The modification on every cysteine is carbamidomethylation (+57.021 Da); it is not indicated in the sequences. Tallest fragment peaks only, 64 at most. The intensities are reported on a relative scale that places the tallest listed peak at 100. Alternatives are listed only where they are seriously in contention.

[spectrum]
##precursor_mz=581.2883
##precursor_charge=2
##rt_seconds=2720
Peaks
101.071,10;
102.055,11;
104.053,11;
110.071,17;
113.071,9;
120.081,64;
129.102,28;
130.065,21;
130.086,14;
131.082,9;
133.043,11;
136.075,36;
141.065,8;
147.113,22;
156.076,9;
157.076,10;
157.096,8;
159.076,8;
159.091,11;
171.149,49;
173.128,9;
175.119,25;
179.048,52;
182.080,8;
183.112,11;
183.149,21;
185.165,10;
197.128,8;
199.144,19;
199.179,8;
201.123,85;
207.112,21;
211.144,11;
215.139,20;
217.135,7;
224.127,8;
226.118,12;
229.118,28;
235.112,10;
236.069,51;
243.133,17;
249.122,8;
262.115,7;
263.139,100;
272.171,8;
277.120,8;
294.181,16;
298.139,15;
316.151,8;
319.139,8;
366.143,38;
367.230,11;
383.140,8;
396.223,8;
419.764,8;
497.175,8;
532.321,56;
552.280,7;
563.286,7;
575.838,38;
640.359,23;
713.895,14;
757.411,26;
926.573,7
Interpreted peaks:
- 179.048: y1 +C
- 236.069: y2 +G
- 383.140: y3 +F
- 497.175: y5 +GG
- 157.096: b2 +VG
- 367.230: b4 +LP
- 129.102: a2
- 101.071: imm(Q)
- 120.081: imm(F)
- 133.043: imm(C(cam))
Call: VGLPIGQGGFGC
P(correct): 80%
Observed mass: 1160.562 Da

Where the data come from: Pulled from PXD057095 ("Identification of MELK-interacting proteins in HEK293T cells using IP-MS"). Material from Homo sapiens was analysed. Cleavage enzyme: trypsin. Instrument used: Q Exactive HF. Fragmentation used: HCD.